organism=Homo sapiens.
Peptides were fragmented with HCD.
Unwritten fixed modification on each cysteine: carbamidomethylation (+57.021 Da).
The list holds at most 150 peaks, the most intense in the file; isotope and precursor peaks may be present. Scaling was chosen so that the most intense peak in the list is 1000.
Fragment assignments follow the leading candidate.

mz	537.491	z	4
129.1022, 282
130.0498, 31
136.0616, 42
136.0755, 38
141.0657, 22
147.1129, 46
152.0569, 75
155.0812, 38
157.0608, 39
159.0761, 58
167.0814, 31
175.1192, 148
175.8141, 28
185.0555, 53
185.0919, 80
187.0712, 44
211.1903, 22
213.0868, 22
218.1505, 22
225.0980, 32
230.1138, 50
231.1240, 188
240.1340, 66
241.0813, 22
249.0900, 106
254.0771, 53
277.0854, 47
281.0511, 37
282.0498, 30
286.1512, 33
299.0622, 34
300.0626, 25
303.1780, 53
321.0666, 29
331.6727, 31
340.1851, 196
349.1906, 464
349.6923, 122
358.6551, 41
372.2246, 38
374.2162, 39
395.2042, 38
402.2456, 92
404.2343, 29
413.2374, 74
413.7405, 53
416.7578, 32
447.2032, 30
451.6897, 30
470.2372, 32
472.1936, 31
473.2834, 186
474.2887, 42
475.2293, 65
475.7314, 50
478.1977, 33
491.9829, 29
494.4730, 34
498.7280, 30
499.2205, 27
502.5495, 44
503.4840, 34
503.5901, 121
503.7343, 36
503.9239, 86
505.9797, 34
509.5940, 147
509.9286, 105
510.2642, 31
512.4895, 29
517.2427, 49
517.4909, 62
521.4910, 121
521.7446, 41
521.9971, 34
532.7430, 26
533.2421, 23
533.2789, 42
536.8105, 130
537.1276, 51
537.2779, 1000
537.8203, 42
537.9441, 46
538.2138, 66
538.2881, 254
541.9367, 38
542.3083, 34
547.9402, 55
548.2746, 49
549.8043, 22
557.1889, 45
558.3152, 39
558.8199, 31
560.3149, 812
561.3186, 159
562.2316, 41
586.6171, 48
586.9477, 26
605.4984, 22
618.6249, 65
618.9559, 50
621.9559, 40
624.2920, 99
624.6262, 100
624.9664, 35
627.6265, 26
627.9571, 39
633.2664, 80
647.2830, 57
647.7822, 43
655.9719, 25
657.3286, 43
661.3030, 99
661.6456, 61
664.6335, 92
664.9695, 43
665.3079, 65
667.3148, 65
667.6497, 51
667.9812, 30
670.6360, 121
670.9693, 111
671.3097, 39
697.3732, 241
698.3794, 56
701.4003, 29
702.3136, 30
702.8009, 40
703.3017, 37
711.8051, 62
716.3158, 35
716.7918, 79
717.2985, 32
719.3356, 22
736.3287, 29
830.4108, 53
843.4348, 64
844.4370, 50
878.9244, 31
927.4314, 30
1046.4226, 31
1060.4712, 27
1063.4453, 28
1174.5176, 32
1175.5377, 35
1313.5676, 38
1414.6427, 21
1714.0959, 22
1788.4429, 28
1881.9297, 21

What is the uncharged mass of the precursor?
Applying (m/z − 1.00728) × 4 yields 2145.935 Da.

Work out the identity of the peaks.
- y1, 175.1192
- y2, 303.1780
- y3, 402.2456
- y4, 473.2834
- y5, 560.3149
- y6, 697.3732
- y6^2, 349.1906
- y7^2, 413.2374
- y11^2, 657.3286
- y13^3, 509.5940
- y14^3, 547.9402
- y16^3, 624.2920
- b2, 277.0854
- y2-17, 286.1512
- y5-18, 542.3083
- y6-18^2, 340.1851
- y7-18^2, 404.2343
- y9-18^2, 533.2789
- y16-17^2, 927.4314
- b2-64, 213.0868
- b12-18^2, 716.7918
- a2, 249.0900
- p-64^4, 521.4910
- p^3, 716.3158
- int. SA-18, 141.0657
- int. SA, 159.0761
- int. HS, 225.0980
- int. EKH, 395.2042
- y6^2 isotope, 349.6923
- y7^2 isotope, 413.7405
- y4 isotope, 474.2887
- y13^3 isotope, 509.9286
- y13^3 2nd isotope, 510.2642
- p-64^4 isotope, 521.7446
- p-64^4 2nd isotope, 521.9971
- y14^3 isotope, 548.2746
- y5 isotope, 561.3186
- y16^3 isotope, 624.6262
- y16^3 2nd isotope, 624.9664
- y6 isotope, 698.3794
- b12-18^2 isotope, 717.2985

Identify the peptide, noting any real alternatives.
M[Oxidation]ENDDGRTEEEKHSAVQR
Conf.: almost certain, 99%
Other possibilities: none close

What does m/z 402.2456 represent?
At m/z 402.2456 the ion is y3, which denotes the last 3 residues (VQR), charge 1+.

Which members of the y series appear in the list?
y1, y2, y3, y4, y5, y6, y7, y11, y13, y14 and y16.

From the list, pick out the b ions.
b2.